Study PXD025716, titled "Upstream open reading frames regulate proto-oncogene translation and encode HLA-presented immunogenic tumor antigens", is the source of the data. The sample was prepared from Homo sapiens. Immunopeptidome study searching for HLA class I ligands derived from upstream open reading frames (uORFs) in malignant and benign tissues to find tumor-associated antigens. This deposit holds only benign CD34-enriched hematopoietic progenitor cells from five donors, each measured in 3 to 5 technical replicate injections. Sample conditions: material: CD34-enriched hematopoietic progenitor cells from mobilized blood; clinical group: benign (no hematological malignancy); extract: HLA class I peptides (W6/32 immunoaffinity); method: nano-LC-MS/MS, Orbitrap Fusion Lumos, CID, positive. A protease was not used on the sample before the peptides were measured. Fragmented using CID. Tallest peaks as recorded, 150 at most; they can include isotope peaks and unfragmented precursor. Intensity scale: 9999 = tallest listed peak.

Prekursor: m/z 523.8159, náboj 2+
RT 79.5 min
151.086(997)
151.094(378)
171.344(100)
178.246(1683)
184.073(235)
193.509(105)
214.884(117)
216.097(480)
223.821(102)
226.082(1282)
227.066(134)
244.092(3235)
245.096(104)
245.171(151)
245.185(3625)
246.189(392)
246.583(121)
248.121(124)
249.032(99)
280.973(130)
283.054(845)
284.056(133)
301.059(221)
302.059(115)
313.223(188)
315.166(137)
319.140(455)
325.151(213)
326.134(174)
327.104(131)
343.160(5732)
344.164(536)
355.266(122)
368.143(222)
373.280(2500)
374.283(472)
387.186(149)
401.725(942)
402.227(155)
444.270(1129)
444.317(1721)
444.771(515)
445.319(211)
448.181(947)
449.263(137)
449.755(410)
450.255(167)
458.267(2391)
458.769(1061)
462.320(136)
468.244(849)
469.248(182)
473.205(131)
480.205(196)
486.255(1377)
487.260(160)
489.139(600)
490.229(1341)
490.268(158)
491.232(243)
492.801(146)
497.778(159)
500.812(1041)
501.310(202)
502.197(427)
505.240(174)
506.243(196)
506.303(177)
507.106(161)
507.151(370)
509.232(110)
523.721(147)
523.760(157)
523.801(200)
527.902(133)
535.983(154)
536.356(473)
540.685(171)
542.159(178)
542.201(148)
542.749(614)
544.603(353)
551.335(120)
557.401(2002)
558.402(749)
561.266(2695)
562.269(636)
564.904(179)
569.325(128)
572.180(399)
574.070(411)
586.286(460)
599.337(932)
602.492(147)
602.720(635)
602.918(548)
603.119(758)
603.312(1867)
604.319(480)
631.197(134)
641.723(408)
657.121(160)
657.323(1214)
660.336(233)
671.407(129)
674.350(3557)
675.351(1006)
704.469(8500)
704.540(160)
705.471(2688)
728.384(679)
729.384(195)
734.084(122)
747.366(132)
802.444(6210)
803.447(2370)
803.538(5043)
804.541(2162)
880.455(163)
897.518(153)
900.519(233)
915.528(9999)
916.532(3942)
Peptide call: NEVFLAKLI
Assignment confidence: confident, 99%
Elemental formula: C50H83N11O13 | Calculated monoisotopic mass: 1045.6172 Da | Share of listed intensity explained: 73% | Protein's organism: Homo sapiens | Measured neutral mass: 1045.617 Da | Residues the ladder does not order: N1-E2
Assigned peaks:
216.097 → a2
226.082 → b2-H2O
227.066 → b2-NH3
244.092 → b2
245.096 → b2 isotope
245.185 → y2
246.189 → y2 isotope
313.223 → LAK internal
315.166 → a3
325.151 → b3-H2O
326.134 → b3-NH3
343.160 → b3
344.164 → b3 isotope
373.280 → y3
374.283 → y3 isotope
401.725 → b7²⁺
402.227 → b7²⁺ isotope
444.317 → y4
445.319 → y4 isotope
449.263 → b8-H2O²⁺
449.755 → b8-NH3²⁺
450.255 → b8-NH3²⁺ isotope
458.267 → b8²⁺
458.769 → b8²⁺ isotope
473.205 → b4-NH3
490.229 → b4
491.232 → b4 isotope
557.401 → y5
558.402 → y5 isotope
586.286 → b5-NH3
603.312 → b5
604.319 → b5 isotope
657.323 → b6-NH3
674.350 → b6
675.351 → b6 isotope
704.469 → y6
705.471 → y6 isotope
802.444 → b7
803.447 → b7 isotope
803.538 → y7
804.541 → y7 isotope
897.518 → b8-H2O
915.528 → b8
916.532 → b8 isotope